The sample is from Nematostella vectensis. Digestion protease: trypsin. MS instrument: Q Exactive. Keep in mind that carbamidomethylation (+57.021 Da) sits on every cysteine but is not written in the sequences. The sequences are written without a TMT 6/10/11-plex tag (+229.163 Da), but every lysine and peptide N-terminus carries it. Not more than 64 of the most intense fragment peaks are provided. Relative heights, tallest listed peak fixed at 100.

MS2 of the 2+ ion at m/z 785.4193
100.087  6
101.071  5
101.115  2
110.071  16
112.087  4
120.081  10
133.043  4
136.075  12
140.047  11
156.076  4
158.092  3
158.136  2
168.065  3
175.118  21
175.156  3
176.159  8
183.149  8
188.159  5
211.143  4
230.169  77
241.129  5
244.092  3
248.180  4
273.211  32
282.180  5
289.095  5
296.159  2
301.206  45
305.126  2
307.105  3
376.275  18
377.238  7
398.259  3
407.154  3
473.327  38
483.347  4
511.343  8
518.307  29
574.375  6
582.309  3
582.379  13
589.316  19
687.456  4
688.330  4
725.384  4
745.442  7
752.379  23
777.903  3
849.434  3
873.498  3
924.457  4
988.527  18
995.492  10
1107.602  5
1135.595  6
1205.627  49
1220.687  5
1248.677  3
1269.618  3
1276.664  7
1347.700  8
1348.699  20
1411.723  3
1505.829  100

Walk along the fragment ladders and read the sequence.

Given a precursor m/z of 785.4193 and a charge of 2+, the neutral mass equals 1568.824 Da.

Reading from the C-terminal end, the y series starts at water plus a proton (19.018):
y1 175.118: +156.100 = R
y ion 582.309: +407.191 = a gap (residues unknown)
y ion 1269.618: +687.309 = a gap (residues unknown)
From the end of the y ladder to the whole peptide (MH+): 300.21 = A with the terminal +229.16

With a proton (1.007) as the starting point, the b ladder from the N-terminus reads:
b1 301.206: +300.199 = A with the terminal +229.16
b2 398.259: +97.053 = P
b3 511.343: +113.084 = L/I
b4 582.379: +71.036 = A
b5 745.442: +163.063 = Y
b6 873.498: +128.056 = Q
b7 988.527: +115.029 = D
b8 1135.595: +147.068 = F
b9 1248.677: +113.082 = L/I
Step from the last b ion to MH+ less water: 303.14 = a mass that would fit M(+15.99) + R

Given the precursor mass, the b ion at 1248.677 and the y ion at 175.118 break bonds that are 147.04 apart: M(+15.99)

Match: APIAYQDFIM[+15.9949]R, calculated mass 1568.822 Da. The steps do not tell L from I, so the letters chosen there are not shown by the ladders.

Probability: 0.99
Assigned peaks:
  101.071 Q immonium
  112.087 R-NH3 immonium
  120.081 F immonium
  136.075 Y immonium
  158.092 y(1)-NH3
  175.118 y(1)
  230.169 whole tag
  273.211 a(1)
  282.180 internal PIA
  301.206 b(1)
  305.126 y(2)-NH3
  398.259 b(2)
  407.154 internal YQD
  483.347 a(3)
  511.343 b(3)
  518.307 y(4)-CH4SO
  582.309 y(4)
  582.379 b(4)
  688.330 internal PIAYQD
  745.442 b(5)
  873.498 b(6)
  924.457 y(7)-CH4SO
  988.527 b(7)
  995.492 y(8)-CH4SO
  1107.602 a(8)
  1135.595 b(8)
  1205.627 y(10)-CH4SO
  1220.687 a(9)
  1248.677 b(9)
  1269.618 y(10)